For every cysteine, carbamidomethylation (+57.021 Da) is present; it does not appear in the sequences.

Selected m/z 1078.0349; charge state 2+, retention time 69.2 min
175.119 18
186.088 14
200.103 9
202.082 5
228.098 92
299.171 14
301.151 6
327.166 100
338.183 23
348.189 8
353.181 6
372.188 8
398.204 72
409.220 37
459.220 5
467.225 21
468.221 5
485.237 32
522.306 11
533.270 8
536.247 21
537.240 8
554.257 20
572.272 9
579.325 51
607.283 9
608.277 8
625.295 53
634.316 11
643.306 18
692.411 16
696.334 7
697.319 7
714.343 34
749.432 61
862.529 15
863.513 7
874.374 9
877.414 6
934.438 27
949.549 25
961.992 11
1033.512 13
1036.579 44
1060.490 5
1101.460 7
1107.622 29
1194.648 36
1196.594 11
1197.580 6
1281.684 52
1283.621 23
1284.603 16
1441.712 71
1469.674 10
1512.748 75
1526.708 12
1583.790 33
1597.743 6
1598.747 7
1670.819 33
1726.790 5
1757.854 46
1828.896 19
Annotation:
175.119,y1 +R
338.183,y2 +Y
409.220,y3 +A
522.306,y4 +L
579.325,y5 +G
692.411,y6 +L
749.432,y7 +G
949.549,y9 +SL
1036.579,y10 +S
1107.622,y11 +A
1194.648,y12 +S
1281.684,y13 +S
1441.712,y14 +C
1512.748,y15 +A
1583.790,y16 +A
1670.819,y17 +S
1757.854,y18 +S
1828.896,y19 +A
228.098,b2 +[+26.0157]-SN
327.166,b3 +V
398.204,b4 +A
485.237,b5 +S
572.272,b6 +S
643.306,b7 +A
714.343,b8 +A
874.374,b9 +C
467.225,b5-H2O
554.257,b6-H2O
625.295,b7-H2O
696.334,b8-H2O
697.319,b8-NH3
1101.460,b12-H2O
200.103,a2
299.171,a3
372.188,internal NVAS
Candidate peptides: {"[+26.0157]-SNVASSAACSSASSLGLGLAYR": "75%", "something else": "25%"}
Observed mass: 2154.055 Da

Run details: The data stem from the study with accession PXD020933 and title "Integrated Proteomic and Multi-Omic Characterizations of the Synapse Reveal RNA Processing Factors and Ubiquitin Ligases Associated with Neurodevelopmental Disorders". Organisms in this study: Homo sapiens and Mus musculus. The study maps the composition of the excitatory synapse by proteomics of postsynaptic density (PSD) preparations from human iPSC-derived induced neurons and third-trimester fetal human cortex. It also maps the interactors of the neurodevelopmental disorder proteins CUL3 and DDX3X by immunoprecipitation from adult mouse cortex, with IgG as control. Sample details: strain: hiPSC-derived induced neurons; material: induced neurons; time: 3 weeks; extract: postsynaptic density fraction. Enzyme: trypsin. Spectra from Q Exactive, fragmentation method HCD.